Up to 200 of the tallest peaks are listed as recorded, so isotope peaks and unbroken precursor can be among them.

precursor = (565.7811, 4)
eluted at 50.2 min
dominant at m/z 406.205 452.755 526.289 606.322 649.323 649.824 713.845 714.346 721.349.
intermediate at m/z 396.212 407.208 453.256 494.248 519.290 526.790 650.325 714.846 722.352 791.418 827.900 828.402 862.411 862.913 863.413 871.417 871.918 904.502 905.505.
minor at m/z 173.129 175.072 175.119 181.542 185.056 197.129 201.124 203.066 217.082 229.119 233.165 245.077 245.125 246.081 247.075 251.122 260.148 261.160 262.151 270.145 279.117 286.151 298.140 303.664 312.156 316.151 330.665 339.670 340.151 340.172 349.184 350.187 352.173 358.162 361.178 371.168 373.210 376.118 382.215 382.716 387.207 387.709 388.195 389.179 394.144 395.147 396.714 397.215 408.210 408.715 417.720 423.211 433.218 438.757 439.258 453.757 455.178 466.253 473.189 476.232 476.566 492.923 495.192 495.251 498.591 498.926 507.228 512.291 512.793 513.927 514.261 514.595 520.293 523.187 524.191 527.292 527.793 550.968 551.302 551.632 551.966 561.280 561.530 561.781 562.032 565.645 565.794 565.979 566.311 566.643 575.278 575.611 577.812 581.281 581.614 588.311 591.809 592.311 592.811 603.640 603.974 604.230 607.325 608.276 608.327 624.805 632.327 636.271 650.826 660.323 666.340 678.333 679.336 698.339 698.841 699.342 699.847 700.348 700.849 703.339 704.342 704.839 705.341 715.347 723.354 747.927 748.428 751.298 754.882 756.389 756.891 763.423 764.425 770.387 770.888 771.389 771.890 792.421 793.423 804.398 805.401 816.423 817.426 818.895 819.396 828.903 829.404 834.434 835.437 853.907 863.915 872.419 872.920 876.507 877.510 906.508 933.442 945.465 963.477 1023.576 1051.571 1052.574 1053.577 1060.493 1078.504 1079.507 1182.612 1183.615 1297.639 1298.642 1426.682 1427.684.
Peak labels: 173.13 [int(SI-CO)] | 175.07 [int(SS)] | 175.12 [y1] | 185.06 [int(DS-H2O)] | 201.12 [int(SI)] | 203.07 [int(DS)] | 217.08 [int(DE-CO)] | 229.12 [int(ID)] | 233.17 [int(IF-CO)] | 245.08 [int(DE)] | 245.13 [y2-NH3] | 246.08 [int(DE) iso1] | 247.08 [int(MD)] | 251.12 [int(FM-CO)] | 260.15 [y5²⁺] | 261.16 [int(IF)] | 262.15 [y2] | 279.12 [int(FM)] | 286.15 [b2] | 298.14 [int(IDS-H2O)] | 303.66 [y6²⁺] | 316.15 [int(IDS)] | 330.67 [b6-H2O²⁺] | 339.67 [b6²⁺] | 340.15 [int(DEI-H2O)] | 340.17 [b6²⁺ iso1] | 349.18 [y3] | 350.19 [y3 iso1] | 352.17 [y7-H2O²⁺] | 358.16 [int(DEI)] | 361.18 [y7²⁺] | 376.12 [int(MDE)] | 387.21 [b7-H2O²⁺] | 387.71 [b7-H2O²⁺ iso1] | 388.20 [y4-H2O] | 389.18 [y4-NH3] | 394.14 [int(FMD)] | 395.15 [int(FMD) iso1] | 396.21 [b7²⁺] | 396.71 [b7²⁺ iso1] | 397.22 [b7²⁺ iso2] | 406.21 [y4] | 407.21 [y4 iso1] | 408.21 [y4 iso2] | 417.72 [y8²⁺] | 423.21 [b3] | 433.22 [b11³⁺] | 452.76 [b8²⁺] | 453.26 [b8²⁺ iso1] | 453.76 [b8²⁺ iso2] | 466.25 [a4] | 473.19 [int(DEID)] | 476.23 [b12³⁺] | 476.57 [b12³⁺ iso1] | 494.25 [b4] | 495.25 [b4 iso1] | 507.23 [int(IFMD)] | 513.93 [b13³⁺] | 514.26 [b13³⁺ iso1] | 514.60 [b13³⁺ iso2] | 519.29 [y5] | 520.29 [y5 iso1] | 523.19 [int(FMDE)] | 524.19 [int(FMDE) iso1] | 526.29 [b9²⁺] | 526.79 [b9²⁺ iso1] | 527.29 [b9²⁺ iso2] | 527.79 [b9²⁺ iso3] | 561.28 [parent-H2O⁴⁺] | 561.53 [parent-NH3⁴⁺] | 561.78 [parent-NH3⁴⁺ iso1] | 562.03 [parent-NH3⁴⁺ iso2] | 581.28 [b15³⁺] | 581.61 [b15³⁺ iso1] | 588.31 [y6-H2O] | 591.81 [b10²⁺] | 592.31 [b10²⁺ iso1] | 592.81 [b10²⁺ iso2] | 606.32 [y6] | 607.33 [y6 iso1] | 608.33 [y6 iso2] | 649.32 [b11²⁺] | 649.82 [b11²⁺ iso1] | 650.33 [b11²⁺ iso2] | 650.83 [b11²⁺ iso3] | 660.32 [b6-H2O] | 678.33 [b6] | 679.34 [b6 iso1] | 703.34 [y7-H2O] | 704.34 [y7-H2O iso1] | 705.34 [y7-H2O iso2] | 713.85 [b12²⁺] | 714.35 [b12²⁺ iso1] | 714.85 [b12²⁺ iso2] | 715.35 [b12²⁺ iso3] | 721.35 [y7] | 722.35 [y7 iso1] | 723.35 [y7 iso2] | 763.42 [a7] | 764.43 [a7 iso1] | 770.39 [b13²⁺] | 770.89 [b13²⁺ iso1] | 771.39 [b13²⁺ iso2] | 771.89 [b13²⁺ iso3] | 791.42 [b7] | 792.42 [b7 iso1] | 793.42 [b7 iso2] | 816.42 [y8-H2O] | 817.43 [y8-H2O iso1] | 818.90 [b14-H2O²⁺] | 819.40 [b14-H2O²⁺ iso1] | 827.90 [b14²⁺] | 828.40 [b14²⁺ iso1] | 828.90 [b14²⁺ iso2] | 829.40 [b14²⁺ iso3] | 834.43 [y8] | 835.44 [y8 iso1] | 862.41 [b15-H2O²⁺] | 862.91 [b15-H2O²⁺ iso1] | 863.41 [b15-H2O²⁺ iso2] | 863.92 [b15-H2O²⁺ iso3] | 871.42 [b15²⁺] | 871.92 [b15²⁺ iso1] | 872.42 [b15²⁺ iso2] | 872.92 [b15²⁺ iso3] | 876.51 [a8] | 877.51 [a8 iso1] | 904.50 [b8] | 905.51 [b8 iso1] | 906.51 [b8 iso2] | 945.47 [y9-H2O] | 963.48 [y9] | 1023.58 [a9] | 1051.57 [b9] | 1052.57 [b9 iso1] | 1053.58 [b9 iso2] | 1060.49 [y10-H2O] | 1078.50 [y10] | 1079.51 [y10 iso1] | 1182.61 [b10] | 1183.62 [b10 iso1] | 1297.64 [b11] | 1298.64 [b11 iso1] | 1426.68 [b12] | 1427.68 [b12 iso1]
Top candidate: REHAPSIIFMDEIDSIGSSR (99%)
PTMs: none | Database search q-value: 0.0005 | Protein: 26S proteasome regulatory subunit 8 (PSMC5, P62195) | Position in protein: 239-258 | Peptide ends: one end was not made by the enzyme | Residues whose order the peaks leave open: R1-E2, P5-S6

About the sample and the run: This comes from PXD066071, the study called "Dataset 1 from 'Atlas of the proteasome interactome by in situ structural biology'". The sample was prepared from Homo sapiens. The sample: treatment: in situ SDA crosslinking with UV; fraction: SEC fraction 8. Digest: trypsin. The instrument used was Orbitrap Eclipse.